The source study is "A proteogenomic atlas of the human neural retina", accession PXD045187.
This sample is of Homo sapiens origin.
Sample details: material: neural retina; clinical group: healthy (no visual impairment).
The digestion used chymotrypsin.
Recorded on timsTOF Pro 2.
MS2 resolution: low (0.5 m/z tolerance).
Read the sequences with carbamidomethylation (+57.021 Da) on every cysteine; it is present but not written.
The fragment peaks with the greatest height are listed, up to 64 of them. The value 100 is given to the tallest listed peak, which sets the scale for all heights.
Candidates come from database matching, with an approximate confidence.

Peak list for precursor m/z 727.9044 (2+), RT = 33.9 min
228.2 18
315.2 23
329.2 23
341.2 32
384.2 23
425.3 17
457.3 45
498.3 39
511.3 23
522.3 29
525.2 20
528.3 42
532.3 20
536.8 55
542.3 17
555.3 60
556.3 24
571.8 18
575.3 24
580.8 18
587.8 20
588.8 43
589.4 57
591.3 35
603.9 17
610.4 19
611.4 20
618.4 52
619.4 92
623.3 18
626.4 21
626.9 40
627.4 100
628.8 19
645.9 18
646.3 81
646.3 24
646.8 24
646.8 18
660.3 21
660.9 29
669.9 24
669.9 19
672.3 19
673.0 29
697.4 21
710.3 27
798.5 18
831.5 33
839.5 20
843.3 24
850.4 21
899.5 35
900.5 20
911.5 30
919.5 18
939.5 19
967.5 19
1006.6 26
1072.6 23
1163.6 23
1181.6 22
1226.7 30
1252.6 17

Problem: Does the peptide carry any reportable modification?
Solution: No reportable modification.

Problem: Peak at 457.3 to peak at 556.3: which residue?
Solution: The spacing comes out at 99.0. That corresponds to valine (V), residue mass 99.1.

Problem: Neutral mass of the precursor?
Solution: The m/z less the proton mass (1.00728), all multiplied by 2, is 1453.794 Da.

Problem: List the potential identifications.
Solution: VELDVAKPDLTAAL [99%]

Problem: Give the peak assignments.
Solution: 457.3 b4 | 528.3 a5 | 556.3 b5 | 591.3 b11++ | 626.9 b12++ | 627.4 b6 | 899.5 y9 | 900.5 y9 isotope | 939.5 a9 | 967.5 b9 | 1163.6 b11-H2O | 1181.6 b11 | 1226.7 y12 | 1252.6 b12

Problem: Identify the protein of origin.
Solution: Glial fibrillary acidic protein (GFAP, P14136), residues 222 to 235.

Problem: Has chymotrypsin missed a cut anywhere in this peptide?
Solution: Cleavage was missed after L3 and L10, for a total of 2.

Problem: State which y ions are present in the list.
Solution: y9 and y12.